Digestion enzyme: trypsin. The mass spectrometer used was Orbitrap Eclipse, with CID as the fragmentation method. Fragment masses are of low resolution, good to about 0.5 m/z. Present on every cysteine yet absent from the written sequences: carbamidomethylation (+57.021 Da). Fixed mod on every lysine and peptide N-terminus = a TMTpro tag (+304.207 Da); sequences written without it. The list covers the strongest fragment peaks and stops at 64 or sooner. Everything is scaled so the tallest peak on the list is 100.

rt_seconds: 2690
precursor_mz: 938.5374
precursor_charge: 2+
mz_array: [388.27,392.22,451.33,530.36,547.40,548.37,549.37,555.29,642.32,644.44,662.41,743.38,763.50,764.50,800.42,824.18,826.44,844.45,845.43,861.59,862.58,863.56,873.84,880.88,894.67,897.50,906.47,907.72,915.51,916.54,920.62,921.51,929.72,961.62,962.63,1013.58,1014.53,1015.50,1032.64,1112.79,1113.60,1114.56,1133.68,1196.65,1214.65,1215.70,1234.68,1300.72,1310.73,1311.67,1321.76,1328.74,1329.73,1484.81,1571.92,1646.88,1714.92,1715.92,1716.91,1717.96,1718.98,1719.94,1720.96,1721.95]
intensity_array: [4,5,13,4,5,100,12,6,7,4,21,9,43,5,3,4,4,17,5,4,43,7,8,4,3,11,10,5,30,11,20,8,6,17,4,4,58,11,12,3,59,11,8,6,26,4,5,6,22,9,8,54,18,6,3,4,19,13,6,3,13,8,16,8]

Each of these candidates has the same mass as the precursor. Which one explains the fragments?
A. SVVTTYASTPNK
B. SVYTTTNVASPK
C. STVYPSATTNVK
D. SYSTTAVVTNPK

SYSTTAVVTNPK, option D. A count of matched b and y ions gives 10 for A, 6 for B, 4 for C and 21 for D.

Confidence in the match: near certain
Fragment assignments: 451.33 is y1, 548.37 is y2, 662.41 is y3, 763.50 is y4, 862.58 is y5, 961.62 is y6, 1032.64 is y7, 1133.68 is y8, 1234.68 is y9, 1321.76 is y10, 1484.81 is y11, 392.22 is b1, 555.29 is b2, 642.32 is b3, 743.38 is b4, 844.45 is b5, 915.51 is b6, 1014.53 is b7, 1113.60 is b8, 1214.65 is b9, 1328.74 is b10, 530.36 is y2-H2O, 644.44 is y3-H2O, 826.44 is b5-H2O, 897.50 is b6-H2O, 1196.65 is b9-H2O, 1310.73 is b10-H2O, 1300.72 is a10, 929.72 is precursor-H2O(2+), 549.37 is y2 isotope, 764.50 is y4 isotope, 863.56 is y5 isotope, 916.54 is b6 isotope, 962.63 is y6 isotope, 1015.50 is b7 isotope, 1114.56 is b8 isotope, 1215.70 is b9 isotope, 1329.73 is b10 isotope